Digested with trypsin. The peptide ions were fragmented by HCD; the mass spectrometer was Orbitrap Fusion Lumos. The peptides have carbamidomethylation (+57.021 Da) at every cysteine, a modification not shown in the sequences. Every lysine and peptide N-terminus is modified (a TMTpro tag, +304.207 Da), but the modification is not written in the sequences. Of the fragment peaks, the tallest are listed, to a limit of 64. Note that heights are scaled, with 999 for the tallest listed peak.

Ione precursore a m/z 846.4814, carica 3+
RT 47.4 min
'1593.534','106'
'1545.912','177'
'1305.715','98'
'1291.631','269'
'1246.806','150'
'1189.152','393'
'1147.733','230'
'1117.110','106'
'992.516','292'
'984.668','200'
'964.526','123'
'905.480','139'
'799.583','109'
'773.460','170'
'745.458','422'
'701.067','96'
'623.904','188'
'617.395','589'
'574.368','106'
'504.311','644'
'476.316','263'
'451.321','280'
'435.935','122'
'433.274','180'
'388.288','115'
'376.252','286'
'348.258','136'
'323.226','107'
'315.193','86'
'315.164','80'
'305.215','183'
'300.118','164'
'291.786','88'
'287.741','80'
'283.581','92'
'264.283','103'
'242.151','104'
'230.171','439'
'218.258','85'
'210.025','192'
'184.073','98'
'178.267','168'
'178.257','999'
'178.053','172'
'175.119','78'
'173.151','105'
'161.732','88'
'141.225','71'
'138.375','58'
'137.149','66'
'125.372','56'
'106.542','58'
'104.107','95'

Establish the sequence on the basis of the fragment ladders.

In neutral form, the 3+ precursor at m/z 846.4814 has a mass of 2536.422 Da.

The y ions, taken from the C-terminus, build up from water plus a proton (19.018):
y1 451.321: +432.303 = K(+304.21)
y3 984.668: +533.347 = a gap, perhaps K(+304.21) + T
y4 1147.733: +163.065 = Y
y5 1246.806: +99.073 = V
y ion 1545.912: +299.106 = a gap that this step does not resolve
Intact peptide (MH+) less the final y ion: 991.52 = a gap that this step does not resolve

b series, read from the N-terminus, starting from a proton (1.007):
b1 376.252: +375.245 = A with the terminal +304.21
b2 433.274: +57.022 = G
b3 504.311: +71.037 = A
b4 617.395: +113.084 = L/I
b5 745.458: +128.063 = Q
b6 905.480: +160.022 = C(+57.02)
b7 992.516: +87.036 = S
b ion 1291.631: +299.115 = a gap that this step does not resolve

So far the sequence reads AGALQCS<299.115>VY<533.347>K, with masses in place of the unread parts. Read L as L or I.

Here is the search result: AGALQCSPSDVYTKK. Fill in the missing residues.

299.115: PSD, 299.112 by calculation
533.347: TK[TMTpro], 533.350 by calculation
Its calculated mass is 2536.414 Da, and the precursor gives 2536.422.

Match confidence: very strong
Matched peaks:
  504.31 b3
  617.40 b4
  745.46 b5
  992.52 b7
  376.25 b1
  451.32 y1
  1291.63 b10
  476.32 a3
  1147.73 y4
  984.67 y3
  623.90 y5^2
  305.22 intact tag
  433.27 b2
  1545.91 y8
  773.46 y8^2
  300.12 internal-PSD
  1246.81 y5
  905.48 b6
  348.26 a1
  964.53 a7
  574.37 y4^2
  242.15 internal-LQ